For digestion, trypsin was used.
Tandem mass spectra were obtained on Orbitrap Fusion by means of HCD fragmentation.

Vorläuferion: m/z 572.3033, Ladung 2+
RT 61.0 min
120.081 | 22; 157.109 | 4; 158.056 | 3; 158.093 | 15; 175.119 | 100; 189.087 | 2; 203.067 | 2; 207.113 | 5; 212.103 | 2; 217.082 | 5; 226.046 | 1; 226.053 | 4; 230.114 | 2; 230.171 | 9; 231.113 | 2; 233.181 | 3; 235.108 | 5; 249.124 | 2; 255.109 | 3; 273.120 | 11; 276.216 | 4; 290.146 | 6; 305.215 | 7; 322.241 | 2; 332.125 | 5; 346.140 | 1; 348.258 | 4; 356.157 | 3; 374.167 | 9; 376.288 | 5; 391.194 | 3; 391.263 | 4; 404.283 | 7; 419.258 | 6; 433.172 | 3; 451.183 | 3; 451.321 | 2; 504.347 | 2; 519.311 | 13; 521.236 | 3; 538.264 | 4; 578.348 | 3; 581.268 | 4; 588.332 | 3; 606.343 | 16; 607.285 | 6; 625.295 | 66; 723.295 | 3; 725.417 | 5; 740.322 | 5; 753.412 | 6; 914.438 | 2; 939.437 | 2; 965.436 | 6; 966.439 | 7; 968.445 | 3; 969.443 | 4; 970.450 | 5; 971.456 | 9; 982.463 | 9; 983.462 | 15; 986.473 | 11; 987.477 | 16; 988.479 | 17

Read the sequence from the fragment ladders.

With a charge of 2+, the precursor at m/z 572.3033 amounts to 1142.592 Da as a neutral molecule.

y ladder as read from the C-terminus, with water plus a proton (19.018) as the base:
y1 175.119: +156.101 = R
y2 290.146: +115.027 = D
y3 391.194: +101.048 = T
y4 538.264: +147.070 = F
y5 625.295: +87.031 = S
y6 740.322: +115.027 = D
Last y ion to MH+: 403.28 = V with the terminal +304.21

The b series goes from the N-terminus, and its starting value is a proton (1.007):
b1 404.283: +403.276 = V with the terminal +304.21
b2 519.311: +115.028 = D
b3 606.343: +87.032 = S
b4 753.412: +147.069 = F
MH+ - H2O - last b ion: 372.18 = maybe W + W

Peptide: [+304.2071]-VDSFTDR | calculated mass: 1142.589 Da.

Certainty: very strong, 99%
Explained peaks: 175.119 = y1, 625.295 = y5, 120.081 = immonium F, 606.343 = b3, 158.093 = y1-17, 519.311 = b2, 273.120 = y2-17, 374.167 = y3-17, 305.215 = whole tag, 404.283 = b1, 607.285 = y5-18, 753.412 = b4, 290.146 = y2, 740.322 = y6, 235.108 = SF internal, 207.113 = SF-28 internal, 376.288 = a1, 217.082 = TD internal, 725.417 = a4, 538.264 = y4, 157.109 = y1-18, 391.194 = y3, 723.295 = y6-17, 451.183 = DSFT internal, 521.236 = y4-17, 578.348 = a3, 588.332 = b3-18, 203.067 = DS internal, 249.124 = FT internal, 231.113 = FT-18 internal, 189.087 = TD-28 internal